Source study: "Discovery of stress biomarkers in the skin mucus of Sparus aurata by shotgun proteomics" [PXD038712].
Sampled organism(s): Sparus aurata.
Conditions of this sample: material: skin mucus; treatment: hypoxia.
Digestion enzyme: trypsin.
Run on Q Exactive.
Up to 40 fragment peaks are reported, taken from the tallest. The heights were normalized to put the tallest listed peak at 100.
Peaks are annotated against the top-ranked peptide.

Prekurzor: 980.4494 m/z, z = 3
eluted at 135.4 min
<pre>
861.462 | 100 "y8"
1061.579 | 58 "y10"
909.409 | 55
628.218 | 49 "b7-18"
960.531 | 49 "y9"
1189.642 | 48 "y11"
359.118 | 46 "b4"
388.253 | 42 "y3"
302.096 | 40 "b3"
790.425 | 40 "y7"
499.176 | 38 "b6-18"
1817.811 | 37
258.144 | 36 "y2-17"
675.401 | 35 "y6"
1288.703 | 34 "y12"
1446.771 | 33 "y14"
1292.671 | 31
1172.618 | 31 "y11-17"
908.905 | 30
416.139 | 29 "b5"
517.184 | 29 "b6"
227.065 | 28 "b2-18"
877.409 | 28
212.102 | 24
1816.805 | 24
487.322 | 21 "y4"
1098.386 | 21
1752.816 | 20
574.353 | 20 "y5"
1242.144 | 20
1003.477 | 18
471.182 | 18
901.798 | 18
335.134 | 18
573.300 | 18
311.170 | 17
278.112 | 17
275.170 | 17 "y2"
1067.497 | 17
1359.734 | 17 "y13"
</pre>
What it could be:
#1 (ac)-SDGGGTEENSGTMEVSAVQTVADTSVLQK: 0.99
Modifications: acetylation on the N-terminus
Error: -2.9 ppm
Matched intensity: 66%
Cleavages seen: 17 of 28